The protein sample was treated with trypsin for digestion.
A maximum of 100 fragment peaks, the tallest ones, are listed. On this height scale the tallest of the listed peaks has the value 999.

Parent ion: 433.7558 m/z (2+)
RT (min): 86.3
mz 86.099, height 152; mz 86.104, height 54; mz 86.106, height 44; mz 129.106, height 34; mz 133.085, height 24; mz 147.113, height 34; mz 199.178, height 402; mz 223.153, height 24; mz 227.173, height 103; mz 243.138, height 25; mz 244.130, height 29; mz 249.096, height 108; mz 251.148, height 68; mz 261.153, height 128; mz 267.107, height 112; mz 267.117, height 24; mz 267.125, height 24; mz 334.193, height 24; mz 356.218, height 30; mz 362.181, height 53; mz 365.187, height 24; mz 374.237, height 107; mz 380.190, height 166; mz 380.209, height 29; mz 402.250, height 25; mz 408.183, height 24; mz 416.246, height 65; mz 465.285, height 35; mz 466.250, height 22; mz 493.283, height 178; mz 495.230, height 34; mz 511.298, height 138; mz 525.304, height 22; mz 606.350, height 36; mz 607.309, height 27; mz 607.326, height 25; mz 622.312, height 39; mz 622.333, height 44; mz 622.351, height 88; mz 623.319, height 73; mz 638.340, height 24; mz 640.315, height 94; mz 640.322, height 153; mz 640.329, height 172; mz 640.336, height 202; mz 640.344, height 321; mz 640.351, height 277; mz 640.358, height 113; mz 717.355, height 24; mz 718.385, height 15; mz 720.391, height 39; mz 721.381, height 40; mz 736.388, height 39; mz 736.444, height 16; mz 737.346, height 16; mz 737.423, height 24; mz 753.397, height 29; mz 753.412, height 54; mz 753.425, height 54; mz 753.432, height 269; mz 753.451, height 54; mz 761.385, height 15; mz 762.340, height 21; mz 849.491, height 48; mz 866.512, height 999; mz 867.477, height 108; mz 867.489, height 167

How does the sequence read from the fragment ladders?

Precursor record: m/z 433.7558 | charge 2+ | neutral mass 865.497 Da.

Stepping through the y ions from the C-terminus, beginning from water plus a proton (19.018):
y1 147.113: +128.095 = K
y2 261.153: +114.040 = N
y3 374.237: +113.084 = L/I
y4 511.298: +137.061 = H
y5 640.344: +129.046 = E
y6 753.425: +113.081 = L/I
Gap from the last y ion to MH+: 113.08 = L/I

b series read N-terminus first; origin at a proton (1.007):
b2 227.173: +226.166 = a gap consistent with L/I + L/I
b3 356.218: +129.045 = E
b4 493.283: +137.065 = H
b5 606.350: +113.067 = L/I
b6 720.391: +114.041 = N
From the end of the b ladder to the whole peptide (MH+, less water): 128.10 = K

The peptide comes out as IIEHINK, calculated mass 865.502 Da. These steps cannot tell L from I.

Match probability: 0.99
Fragment ions: 86.10: immonium L/I; 147.11: y1; 199.18: a2; 227.17: b2; 244.13: y2-17; 261.15: y2; 356.22: b3; 362.18: internal IEH-18; 374.24: y3; 380.19: internal IEH; 465.29: a4; 493.28: b4; 511.30: y4; 606.35: b5; 622.33: y5-18; 623.32: y5-17; 640.34: y5; 720.39: b6; 736.39: y6-17; 753.43: y6; 866.51: parent